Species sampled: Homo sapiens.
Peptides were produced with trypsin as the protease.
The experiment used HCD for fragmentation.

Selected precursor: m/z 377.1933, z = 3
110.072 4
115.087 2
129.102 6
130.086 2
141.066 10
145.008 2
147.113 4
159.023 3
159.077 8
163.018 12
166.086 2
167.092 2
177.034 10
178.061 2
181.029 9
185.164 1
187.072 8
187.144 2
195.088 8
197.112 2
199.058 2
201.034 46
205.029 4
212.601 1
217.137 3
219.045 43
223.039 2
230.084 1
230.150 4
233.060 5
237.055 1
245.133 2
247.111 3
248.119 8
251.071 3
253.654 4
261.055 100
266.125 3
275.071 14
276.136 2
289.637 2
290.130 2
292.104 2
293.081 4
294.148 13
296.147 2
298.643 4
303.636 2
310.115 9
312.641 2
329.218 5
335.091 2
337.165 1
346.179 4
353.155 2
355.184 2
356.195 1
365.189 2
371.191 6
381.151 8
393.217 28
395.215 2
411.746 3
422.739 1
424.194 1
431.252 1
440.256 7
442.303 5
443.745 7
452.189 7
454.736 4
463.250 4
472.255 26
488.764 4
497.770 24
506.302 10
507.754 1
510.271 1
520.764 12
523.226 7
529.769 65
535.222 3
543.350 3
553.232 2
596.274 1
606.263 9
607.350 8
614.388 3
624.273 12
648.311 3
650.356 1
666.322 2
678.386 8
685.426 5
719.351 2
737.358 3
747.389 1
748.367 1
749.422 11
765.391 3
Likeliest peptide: ADGHAATLVM(+15.99)K
Reliability: very strong
PTMs: oxidation on M10
Precursor mass error: -1.5 ppm
Intensity explained: 50%
Bonds covered: 10 of 10
Organism: Homo sapiens
Labelled peaks:
529.769 y10 2+
393.217 y3
472.255 y9 2+
497.770 y10-CH4SO 2+
294.148 y2
624.273 b7
520.764 y10-H2O 2+
749.422 y7
506.302 y4
606.263 b7-H2O
310.115 int DGH
381.151 b4
159.077 a2
678.386 y6
187.072 b2
607.350 y5
452.189 b5
440.256 y9-CH4SO 2+
523.226 b6
443.745 y8 2+
129.102 y1-H2O
371.191 precursor-H2O 3+
329.218 y3-CH4SO
442.303 y4-CH4SO
685.426 y7-CH4SO
147.113 y1
110.072 immonium H
253.654 y4 2+
230.150 y2-CH4SO
463.250 y9-H2O 2+
614.388 y6-CH4SO
266.125 int GHA
737.358 b8
543.350 y5-CH4SO
411.746 y8-CH4SO 2+
353.155 a4
303.636 b7-H2O 2+
276.136 y2-H2O
197.112 y3 2+
312.641 b7 2+
130.086 y1-NH3
719.351 b8-H2O
424.194 a5